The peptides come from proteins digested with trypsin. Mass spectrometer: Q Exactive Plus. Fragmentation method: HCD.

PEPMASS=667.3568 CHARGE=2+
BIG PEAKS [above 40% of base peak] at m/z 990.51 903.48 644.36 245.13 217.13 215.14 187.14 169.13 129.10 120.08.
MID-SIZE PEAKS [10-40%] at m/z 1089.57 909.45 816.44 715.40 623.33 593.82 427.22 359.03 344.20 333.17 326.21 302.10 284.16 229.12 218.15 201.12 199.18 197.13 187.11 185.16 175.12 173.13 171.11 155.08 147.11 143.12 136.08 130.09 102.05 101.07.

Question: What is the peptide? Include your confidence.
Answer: FPVSSTAPTLDAK
How sure: confident, 99%
Not ruled out: -

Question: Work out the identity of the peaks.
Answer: 120.08 is imm. F, 129.10 is y1-H2O, 130.09 is y1-NH3, 147.11 is y1, 169.13 is PV-CO internal, 187.11 is VS internal, 187.14 is TL-CO internal, 197.13 is PV internal, 201.12 is y2-NH3, 215.14 is TL internal, 217.13 is a2, 218.15 is y2, 229.12 is LD internal, 245.13 is b2, 284.16 is PVS internal, 333.17 is y3, 344.20 is b3, 427.22 is PTLD internal, 593.82 is y12²⁺, 644.36 is y6, 715.40 is y7, 816.44 is y8, 903.48 is y9, 990.51 is y10, 1089.57 is y11